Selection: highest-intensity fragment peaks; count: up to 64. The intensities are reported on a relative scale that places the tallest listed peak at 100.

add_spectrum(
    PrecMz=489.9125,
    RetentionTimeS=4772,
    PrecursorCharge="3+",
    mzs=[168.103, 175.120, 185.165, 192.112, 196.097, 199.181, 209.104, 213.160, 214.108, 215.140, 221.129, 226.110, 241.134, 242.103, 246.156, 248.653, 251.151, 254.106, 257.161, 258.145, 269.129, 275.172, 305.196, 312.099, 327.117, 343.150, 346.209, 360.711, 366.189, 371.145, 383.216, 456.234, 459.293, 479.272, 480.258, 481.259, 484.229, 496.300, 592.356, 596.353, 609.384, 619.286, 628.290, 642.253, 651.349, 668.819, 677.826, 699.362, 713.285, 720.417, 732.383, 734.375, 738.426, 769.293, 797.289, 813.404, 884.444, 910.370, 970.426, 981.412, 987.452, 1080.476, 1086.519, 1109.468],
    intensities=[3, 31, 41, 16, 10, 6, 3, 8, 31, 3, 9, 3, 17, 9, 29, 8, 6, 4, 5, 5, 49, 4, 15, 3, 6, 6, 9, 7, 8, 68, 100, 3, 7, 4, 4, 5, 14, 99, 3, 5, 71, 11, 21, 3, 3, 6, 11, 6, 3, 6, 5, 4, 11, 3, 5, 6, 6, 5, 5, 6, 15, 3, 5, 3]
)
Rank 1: LVHMVDDKM(+15.99)HAR
ID confidence: 80%
Other candidates: LVHM(+15.99)VDDKMHAR - 10%
From protein: DNA-directed RNA polymerase subunit beta C-terminal section (rpoB2, Q8HTL7); Location: 462-473; Observed mass: 1466.716 Da
Labelled peaks, assuming the first:
175.120,y(1)
185.165,a(2)
192.112,y(3)^2
213.160,b(2)
241.134,b(4)^2
246.156,y(2)
366.189,y(3)-NH3
383.216,y(3)
481.259,b(4)
619.286,y(10)-H2O^2
628.290,y(10)^2
668.819,y(11)-H2O^2
677.826,y(11)^2

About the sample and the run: The sample comes from Chlamydomonas reinhardtii. Proteins were proteolysed with trypsin. Instrument | Orbitrap Exploris 480.